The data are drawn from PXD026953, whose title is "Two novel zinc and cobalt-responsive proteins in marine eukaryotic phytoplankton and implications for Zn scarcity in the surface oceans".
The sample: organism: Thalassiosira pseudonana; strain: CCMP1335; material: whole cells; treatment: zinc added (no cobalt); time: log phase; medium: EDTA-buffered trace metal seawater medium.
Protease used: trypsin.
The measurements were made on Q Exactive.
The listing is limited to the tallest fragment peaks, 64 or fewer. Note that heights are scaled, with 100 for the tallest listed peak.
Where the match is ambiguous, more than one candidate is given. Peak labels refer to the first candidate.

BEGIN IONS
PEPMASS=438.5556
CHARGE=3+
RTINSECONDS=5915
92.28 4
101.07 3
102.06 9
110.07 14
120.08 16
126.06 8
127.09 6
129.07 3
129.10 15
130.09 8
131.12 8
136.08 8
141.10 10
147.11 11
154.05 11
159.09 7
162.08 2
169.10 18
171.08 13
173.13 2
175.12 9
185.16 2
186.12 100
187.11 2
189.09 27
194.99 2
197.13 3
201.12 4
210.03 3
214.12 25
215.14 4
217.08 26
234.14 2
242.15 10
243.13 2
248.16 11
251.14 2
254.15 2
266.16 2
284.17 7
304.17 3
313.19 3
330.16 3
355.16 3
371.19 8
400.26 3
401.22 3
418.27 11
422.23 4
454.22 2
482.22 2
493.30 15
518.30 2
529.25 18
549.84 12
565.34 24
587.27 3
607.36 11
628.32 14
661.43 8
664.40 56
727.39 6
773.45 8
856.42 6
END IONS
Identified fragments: 147.11: y1+ +K | 284.17: y2+ +H | 529.25: y5+ +GGM | 628.32: y6+ +V | 727.39: y7+ +V | 856.42: y8+ +E | 217.08: b2+ +SE | 330.16: b3+ +L | 587.27: b5+ +QE | 129.10: y1-H2O+ | 130.09: y1-NH3+ | 266.16: y2-H2O+ | 454.22: y4-H2O+ | 189.09: a2+ | 214.12: internal-VGG | 313.19: internal-VVGG | 371.19: internal-ELQ | 101.07: Imm-Q | 102.06: Imm-E | 110.07: Imm-H
Likeliest peptide: SELQEVVGGMHK, confident
PTMs: none; Chemical formula: C55H92N16O19S; Calculated monoisotopic mass: 1312.6445 Da; Error: +0.3 ppm; Source protein: RS24, ribosomal protein 24 40S small ribosomal subunit (RS24, B8C5V1); Position in protein: 39-50